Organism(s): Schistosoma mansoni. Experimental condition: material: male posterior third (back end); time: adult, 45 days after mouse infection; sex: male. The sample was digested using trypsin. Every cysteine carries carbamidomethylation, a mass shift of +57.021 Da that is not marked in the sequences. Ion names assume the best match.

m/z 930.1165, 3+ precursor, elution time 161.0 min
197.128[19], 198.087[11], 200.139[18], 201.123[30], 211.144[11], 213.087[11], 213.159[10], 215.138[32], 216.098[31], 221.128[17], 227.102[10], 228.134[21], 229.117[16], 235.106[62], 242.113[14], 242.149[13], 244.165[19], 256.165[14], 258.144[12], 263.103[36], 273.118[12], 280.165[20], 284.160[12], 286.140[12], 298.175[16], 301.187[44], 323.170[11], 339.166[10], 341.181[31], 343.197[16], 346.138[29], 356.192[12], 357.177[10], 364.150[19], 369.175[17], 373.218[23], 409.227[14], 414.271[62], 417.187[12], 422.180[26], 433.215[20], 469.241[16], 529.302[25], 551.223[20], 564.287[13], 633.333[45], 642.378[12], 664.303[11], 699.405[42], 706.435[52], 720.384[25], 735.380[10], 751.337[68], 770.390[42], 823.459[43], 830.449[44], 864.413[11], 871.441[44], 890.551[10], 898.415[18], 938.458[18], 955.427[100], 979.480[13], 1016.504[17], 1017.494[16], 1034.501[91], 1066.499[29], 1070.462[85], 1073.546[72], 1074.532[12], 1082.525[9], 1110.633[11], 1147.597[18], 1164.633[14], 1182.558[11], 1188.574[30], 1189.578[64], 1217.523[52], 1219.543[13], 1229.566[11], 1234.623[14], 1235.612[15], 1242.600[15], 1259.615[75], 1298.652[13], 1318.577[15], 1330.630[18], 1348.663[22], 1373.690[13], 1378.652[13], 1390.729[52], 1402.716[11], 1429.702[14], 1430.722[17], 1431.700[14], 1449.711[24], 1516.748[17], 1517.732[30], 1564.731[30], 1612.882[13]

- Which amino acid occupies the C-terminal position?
  Arginine [R].

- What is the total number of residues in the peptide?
  25 residues long.

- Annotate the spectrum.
  y4 at 433.215 | y6 at 633.333 | y7 at 770.390 | y8 at 871.441 | y9 at 1034.501 | y10 at 1147.597 | y11 at 1234.623 | y12 at 1348.663 | y13 at 1449.711 | y14 at 1564.731 | y15++ at 864.413 | b2 at 201.123 | b3 at 298.175 | y9-H2O at 1016.504 | y13-H2O at 1431.700 | b3-H2O at 280.165

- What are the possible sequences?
  SIPSLSTLDFYDTNSIYTHSLGSNR
Confidence: confident, 99%

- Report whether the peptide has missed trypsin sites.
  No missed cleavages.

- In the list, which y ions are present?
  y4, y6, y7, y8, y9, y10, y11, y12, y13, y14 and y15.